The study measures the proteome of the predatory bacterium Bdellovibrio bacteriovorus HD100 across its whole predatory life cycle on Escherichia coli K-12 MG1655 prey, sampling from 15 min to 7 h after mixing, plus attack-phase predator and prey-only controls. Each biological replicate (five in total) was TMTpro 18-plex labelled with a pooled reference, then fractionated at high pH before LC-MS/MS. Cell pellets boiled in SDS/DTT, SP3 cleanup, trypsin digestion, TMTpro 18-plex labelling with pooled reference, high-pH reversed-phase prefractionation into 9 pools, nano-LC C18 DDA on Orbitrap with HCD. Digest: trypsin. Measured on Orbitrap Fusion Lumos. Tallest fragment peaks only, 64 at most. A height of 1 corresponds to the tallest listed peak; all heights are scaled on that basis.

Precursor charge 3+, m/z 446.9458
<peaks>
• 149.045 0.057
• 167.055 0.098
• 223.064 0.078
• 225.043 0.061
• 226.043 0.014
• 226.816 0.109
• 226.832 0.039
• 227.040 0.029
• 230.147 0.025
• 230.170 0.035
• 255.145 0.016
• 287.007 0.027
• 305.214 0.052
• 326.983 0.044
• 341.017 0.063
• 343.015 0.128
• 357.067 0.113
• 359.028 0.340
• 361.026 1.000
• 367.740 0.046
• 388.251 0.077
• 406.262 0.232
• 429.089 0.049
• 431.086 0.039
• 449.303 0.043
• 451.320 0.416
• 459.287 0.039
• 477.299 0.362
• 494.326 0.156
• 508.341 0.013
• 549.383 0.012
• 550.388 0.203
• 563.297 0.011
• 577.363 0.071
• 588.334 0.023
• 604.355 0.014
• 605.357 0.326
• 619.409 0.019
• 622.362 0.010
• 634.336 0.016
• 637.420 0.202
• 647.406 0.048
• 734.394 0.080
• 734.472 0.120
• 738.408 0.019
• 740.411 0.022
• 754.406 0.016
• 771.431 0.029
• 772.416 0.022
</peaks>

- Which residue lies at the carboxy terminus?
  Residue: lysine (K).

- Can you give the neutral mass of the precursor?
  The m/z less the proton mass (1.00728), all multiplied by 3, is 1337.816 Da.

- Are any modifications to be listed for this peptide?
  Yes, the peptide is modified: a TMTpro tag on the N-terminus and a TMTpro tag on K7.

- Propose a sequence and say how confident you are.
  (tmtpro)-TAQPSVK(tmtpro)
Confidence in the match: very strong

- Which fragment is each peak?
  305.214 = intact tag | 367.740 = y4²⁺ | 406.262 = b1 | 449.303 = a2 | 451.320 = y1 | 459.287 = b2-H2O | 477.299 = b2 | 550.388 = y2 | 577.363 = a3 | 588.334 = b3-NH3 | 605.357 = b3 | 619.409 = y3-H2O | 637.420 = y3 | 734.472 = y4 | 771.431 = b5-H2O | 772.416 = b5-NH3